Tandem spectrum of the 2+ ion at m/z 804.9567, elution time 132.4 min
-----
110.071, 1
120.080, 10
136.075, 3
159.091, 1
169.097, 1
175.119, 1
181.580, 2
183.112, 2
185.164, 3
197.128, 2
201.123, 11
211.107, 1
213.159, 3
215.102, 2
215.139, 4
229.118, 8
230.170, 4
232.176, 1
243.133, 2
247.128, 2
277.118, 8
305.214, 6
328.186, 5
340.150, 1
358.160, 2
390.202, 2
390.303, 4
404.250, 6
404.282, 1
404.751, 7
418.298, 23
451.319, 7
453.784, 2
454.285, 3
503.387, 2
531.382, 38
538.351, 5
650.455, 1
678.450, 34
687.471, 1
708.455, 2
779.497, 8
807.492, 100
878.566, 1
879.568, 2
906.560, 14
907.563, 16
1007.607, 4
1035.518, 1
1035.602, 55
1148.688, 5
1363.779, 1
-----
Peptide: [+304.2071]-LIFEVELVDID (99%)
Calculated monoisotopic mass: 1607.8983 Da
Precursor error: +0.4 ppm
Share of listed intensity explained: 80%
Source protein: Peptidyl-prolyl cis-trans isomerase FKBP3 (Fkbp3, Q62446)
Protein positions: 214-224
Organism: Mus musculus
Measured neutral mass: 1607.899 Da
Interpreted peaks: 807.49 (b4+) | 1035.60 (b6+) | 531.38 (b2+) | 678.45 (b3+) | 418.30 (b1+) | 906.56 (b5+) | 120.08 (F immonium) | 229.12 (y2-H2O+) | 779.50 (a4+) | 277.12 (int. FE) | 305.21 (tag ion) | 328.19 (int. LVD) | 1148.69 (b7+) | 390.30 (a1+) | 1007.61 (a6+) | 215.14 (int. EL-CO) | 185.16 (int. LV-CO) | 213.16 (int. LV) | 247.13 (y2+) | 503.39 (a2+) | 243.13 (int. EL) | 215.10 (int. VD) | 358.16 (int. EVE) | 390.20 (int. IFE) | 650.46 (a3+) | 878.57 (a5+) | 340.15 (int. EVE-H2O)

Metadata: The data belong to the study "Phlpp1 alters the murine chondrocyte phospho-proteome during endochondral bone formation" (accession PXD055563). Source organism: Mus musculus. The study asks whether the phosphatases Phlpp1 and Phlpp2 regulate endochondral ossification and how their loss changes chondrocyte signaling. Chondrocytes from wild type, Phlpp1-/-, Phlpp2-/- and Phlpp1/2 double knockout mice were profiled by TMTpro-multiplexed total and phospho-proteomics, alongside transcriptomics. Peptides were generated by digestion with trypsin. The instrument used was Orbitrap Fusion Lumos.